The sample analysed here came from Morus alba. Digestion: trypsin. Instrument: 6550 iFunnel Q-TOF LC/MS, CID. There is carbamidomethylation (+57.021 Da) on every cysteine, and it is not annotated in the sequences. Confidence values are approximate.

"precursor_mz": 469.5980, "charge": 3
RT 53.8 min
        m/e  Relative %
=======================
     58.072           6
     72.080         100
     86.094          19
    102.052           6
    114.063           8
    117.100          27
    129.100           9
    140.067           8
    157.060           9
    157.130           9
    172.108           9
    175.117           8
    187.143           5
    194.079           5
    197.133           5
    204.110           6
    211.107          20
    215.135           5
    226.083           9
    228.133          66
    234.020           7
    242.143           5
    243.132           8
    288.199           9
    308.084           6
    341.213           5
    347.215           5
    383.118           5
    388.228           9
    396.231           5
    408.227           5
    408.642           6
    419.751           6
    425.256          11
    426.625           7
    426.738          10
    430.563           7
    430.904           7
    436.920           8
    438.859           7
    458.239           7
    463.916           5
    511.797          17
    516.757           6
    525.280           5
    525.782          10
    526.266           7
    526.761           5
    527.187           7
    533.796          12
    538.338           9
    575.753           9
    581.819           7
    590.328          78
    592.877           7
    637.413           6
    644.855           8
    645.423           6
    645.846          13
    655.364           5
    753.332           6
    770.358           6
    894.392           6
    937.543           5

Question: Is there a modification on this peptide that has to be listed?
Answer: No, none.

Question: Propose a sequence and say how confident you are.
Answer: {"VQIEEGNVLHIR": "99%"}

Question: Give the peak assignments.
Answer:
  175.117 y1 +R
  288.199 y2 +I
  425.256 y3 +H
  538.338 y4 +L
  637.413 y5 +V
  590.328 y10++
  228.133 b2 +VQ
  341.213 b3 +I
  770.358 b7
  408.227 y3-NH3
  396.231 y7-NH3++
  645.846 y11-NH3++
  211.107 b2-NH3
  753.332 b7-NH3
  463.916 p-NH3+++
  215.135 int IE-CO
  243.132 int IE
  72.080 imm. V
  86.094 imm. L/I
  102.052 imm. E

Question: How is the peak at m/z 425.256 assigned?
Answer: m/z 425.256 represents y3, namely the last 3 residues (HIR), charge 1+.

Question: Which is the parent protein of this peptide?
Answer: SHSP domain-containing protein (L484_005024, W9RRW7, Morus notabilis), residues 55 to 66.

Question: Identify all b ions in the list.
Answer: b2, b3 and b7.